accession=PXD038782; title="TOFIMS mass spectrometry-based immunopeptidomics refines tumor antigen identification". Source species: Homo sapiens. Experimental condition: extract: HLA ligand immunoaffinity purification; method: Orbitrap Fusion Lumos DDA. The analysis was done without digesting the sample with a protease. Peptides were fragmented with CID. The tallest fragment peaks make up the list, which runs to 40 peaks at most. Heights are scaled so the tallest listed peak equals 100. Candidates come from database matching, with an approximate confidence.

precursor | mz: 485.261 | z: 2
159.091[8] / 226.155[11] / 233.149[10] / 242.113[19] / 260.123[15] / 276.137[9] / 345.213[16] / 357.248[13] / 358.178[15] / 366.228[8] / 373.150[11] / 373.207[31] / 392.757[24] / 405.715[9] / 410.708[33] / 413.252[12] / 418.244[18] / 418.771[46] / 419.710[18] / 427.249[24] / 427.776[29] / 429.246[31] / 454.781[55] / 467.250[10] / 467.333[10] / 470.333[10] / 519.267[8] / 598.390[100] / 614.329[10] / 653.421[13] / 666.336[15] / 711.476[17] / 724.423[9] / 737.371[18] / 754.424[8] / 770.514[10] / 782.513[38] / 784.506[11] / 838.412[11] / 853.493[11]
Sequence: ASRGFFATL
Certainty: 90%
Mods: none
Formula: C45H68N12O12
Share of listed intensity explained: 15%
Cleavages seen: 4 of 8
Order not fixed by the main ion series: A1-F5
Fragment assignments: 233.149 y2 +TL, 519.267 b5, 666.336 b6 +F, 737.371 b7 +A, 838.412 b8 +T, 419.710 b8++, 410.708 b8-H2O++
Apparently also in the isolation window: DAWKLPKI (2+), giving 357.248 y3, 373.150 b3, 470.333 y4, 614.329 b5, 784.506 y6